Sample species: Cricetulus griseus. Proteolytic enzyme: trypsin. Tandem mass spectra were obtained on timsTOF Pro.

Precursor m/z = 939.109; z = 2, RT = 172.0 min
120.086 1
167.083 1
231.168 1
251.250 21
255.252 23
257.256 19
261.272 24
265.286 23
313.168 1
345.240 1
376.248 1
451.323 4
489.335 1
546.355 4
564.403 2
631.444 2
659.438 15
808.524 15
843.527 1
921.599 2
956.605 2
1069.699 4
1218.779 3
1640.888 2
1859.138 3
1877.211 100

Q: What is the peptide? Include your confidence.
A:
#1 (tmtpro)-ALGIPSLLPFLK(tmtpro)	confident, 99%

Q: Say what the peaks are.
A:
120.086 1 unknown
167.083 1 unknown
231.168 1 unknown
251.250 21 unknown
255.252 23 unknown
257.256 19 unknown
261.272 24 unknown
265.286 23 unknown
313.168 1 unknown
345.240 1 unknown
376.248 1 b1
451.323 4 y1
489.335 1 b2
546.355 4 b3
564.403 2 y2
631.444 2 a4
659.438 15 b4
808.524 15 y4
843.527 1 b6
921.599 2 y5
956.605 2 b7
1069.699 4 b8
1218.779 3 y8
1640.888 2 unknown
1859.138 3 unknown
1877.211 100 parent

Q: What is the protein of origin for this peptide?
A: Splicing factor 3B subunit 1 (Sf3b1, A0A8C2MEL6), residues 639 to 650.